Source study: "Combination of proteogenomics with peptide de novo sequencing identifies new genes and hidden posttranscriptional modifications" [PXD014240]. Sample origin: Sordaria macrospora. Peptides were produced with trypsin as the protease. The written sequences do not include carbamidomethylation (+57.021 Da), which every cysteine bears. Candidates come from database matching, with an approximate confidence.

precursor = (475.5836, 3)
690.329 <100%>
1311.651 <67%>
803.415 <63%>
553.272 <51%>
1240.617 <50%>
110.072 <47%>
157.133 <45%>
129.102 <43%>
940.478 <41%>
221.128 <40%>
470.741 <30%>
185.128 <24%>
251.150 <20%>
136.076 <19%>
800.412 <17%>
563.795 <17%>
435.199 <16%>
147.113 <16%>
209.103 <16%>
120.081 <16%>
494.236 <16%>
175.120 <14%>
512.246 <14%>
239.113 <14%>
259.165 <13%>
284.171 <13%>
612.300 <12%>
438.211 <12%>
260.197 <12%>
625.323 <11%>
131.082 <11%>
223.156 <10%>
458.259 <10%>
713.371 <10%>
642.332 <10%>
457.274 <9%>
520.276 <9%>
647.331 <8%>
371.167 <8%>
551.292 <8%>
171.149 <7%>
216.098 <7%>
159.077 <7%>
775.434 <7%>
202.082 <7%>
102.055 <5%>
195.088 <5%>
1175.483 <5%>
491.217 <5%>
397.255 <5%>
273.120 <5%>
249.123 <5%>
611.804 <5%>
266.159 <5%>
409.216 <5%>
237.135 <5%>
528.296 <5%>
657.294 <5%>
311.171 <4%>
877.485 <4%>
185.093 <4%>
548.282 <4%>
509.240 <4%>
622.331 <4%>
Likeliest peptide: LANSVHLHGSFSR, 99%
Modifications: none; Formula: C62H97N21O18; Theoretical neutral mass: 1423.7320 Da; Mass error: -2.2 ppm; Intensity explained: 62%; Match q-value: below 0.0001; Protein: Bilirubin oxidase (SMACR_07604, A0A8S9A408); Organism: Sordaria macrospora; Measured neutral mass: 1423.729 Da; Order not shown by the fragments: G9-S10, F11-S12
What each peak is: 690.329 y6, 1311.651 y12, 803.415 y7, 553.272 y5, 1240.617 y11, 110.072 H immonium, 157.133 a2, 940.478 y8, 470.741 y8 2+, 185.128 b2, 251.150 internal HL, 563.795 y10 2+, 120.081 F immonium, 175.120 y1, 612.300 y11-NH3 2+, 438.211 internal NSVH, 223.156 internal HL-CO, 520.276 y9 2+, 647.331 y12-H2O 2+, 202.082 internal NS, 195.088 internal HG, 273.120 internal ANS, 611.804 y11-H2O 2+, 409.216 y3, 237.135 internal VH, 622.331 b6
Further peaks fit a co-eluting peptide: THTTAISANMLHK, 3+, precursor 475.58. Ions: 147.113 y1, 239.113 b2, 284.171 y2, 397.255 y3, 512.246 b5, 528.296 y4, 713.371 y6, 800.412 y7